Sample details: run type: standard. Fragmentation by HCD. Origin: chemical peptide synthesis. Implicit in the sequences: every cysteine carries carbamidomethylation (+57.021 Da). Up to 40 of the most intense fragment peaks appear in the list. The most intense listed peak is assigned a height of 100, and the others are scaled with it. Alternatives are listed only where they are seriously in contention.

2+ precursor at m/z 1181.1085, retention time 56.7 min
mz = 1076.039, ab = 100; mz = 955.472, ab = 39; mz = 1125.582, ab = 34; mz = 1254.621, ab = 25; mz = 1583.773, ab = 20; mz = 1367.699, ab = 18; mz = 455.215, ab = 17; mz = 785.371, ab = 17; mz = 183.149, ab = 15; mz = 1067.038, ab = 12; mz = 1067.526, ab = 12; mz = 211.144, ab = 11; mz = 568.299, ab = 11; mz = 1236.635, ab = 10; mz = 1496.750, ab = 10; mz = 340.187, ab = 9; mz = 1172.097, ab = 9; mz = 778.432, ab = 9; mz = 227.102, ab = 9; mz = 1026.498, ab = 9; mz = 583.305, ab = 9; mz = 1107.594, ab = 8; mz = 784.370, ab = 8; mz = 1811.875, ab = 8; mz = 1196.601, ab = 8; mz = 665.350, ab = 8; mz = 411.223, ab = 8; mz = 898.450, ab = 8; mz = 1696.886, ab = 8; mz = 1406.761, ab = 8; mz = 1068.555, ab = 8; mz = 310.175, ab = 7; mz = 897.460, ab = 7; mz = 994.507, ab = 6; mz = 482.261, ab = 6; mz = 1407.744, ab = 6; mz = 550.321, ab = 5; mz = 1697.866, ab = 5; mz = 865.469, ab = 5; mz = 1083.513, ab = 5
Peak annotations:
310.175  y2 +YK
411.223  y3 +T
482.261  y4 +A
583.305  y5 +T
785.371  y7 +SD
898.450  y8 +L
955.472  y9 +G
1068.555  y10 +L
1125.582  y11 +G
1254.621  y12 +E
1367.699  y13 +L
1496.750  y14 +E
1583.773  y15 +S
1811.875  y17 +DL
1076.039  y20^2 +PEL
211.144  b2 +PI
550.321  b5 +PEL
665.350  b6 +D
778.432  b7 +L
865.469  b8 +S
994.507  b9 +E
1107.594  b10 +L
1236.635  b11 +E
1067.038  y20-18^2
1067.526  y20-17^2
183.149  a2
1172.097  prec-18^2
227.102  int. PE
340.187  int. IPE
455.215  int. PELD
568.299  int. PELDL
Call: PIPELDLSELEGLGLSDTATYK
Conf.: 0.99
Elemental formula: C105H169N23O38
Calculated monoisotopic mass: 2360.1999 Da
Measured neutral mass: 2360.202 Da
Order taken from the database: P1-I2, P3-L5, S16-D17, Y21-K22